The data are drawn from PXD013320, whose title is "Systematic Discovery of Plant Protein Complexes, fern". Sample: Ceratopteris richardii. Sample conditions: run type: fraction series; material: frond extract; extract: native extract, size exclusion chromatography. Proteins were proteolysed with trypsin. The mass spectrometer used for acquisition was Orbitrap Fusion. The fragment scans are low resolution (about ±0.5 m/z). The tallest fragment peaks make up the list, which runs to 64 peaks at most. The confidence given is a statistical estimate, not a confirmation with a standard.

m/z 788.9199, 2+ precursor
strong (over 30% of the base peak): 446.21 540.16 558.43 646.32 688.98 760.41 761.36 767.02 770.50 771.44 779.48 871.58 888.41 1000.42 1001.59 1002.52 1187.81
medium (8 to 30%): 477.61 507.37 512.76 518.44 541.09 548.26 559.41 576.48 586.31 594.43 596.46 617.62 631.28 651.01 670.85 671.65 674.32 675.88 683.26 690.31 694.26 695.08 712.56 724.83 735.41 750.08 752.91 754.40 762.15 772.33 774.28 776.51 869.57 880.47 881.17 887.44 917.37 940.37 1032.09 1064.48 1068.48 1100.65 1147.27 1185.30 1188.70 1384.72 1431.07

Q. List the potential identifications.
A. EFLSVIQNAEASLR
How sure: 99%
Other candidates: none found

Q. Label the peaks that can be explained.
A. {"y4": 446.21, "a5": 548.26, "y11^2": 594.43, "y6": 646.32, "y12^2": 651.01, "y7": 760.41, "y8": 888.41, "y9": 1001.59, "y10": 1100.65, "y11": 1187.81, "y11+i": 1188.70, "b13-H2O": 1384.72}

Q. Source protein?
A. phosphoserine transaminase (KP509_07G093500, A0A8T2UEQ0), residues 120 to 133; number of other genes with the same peptide: 1.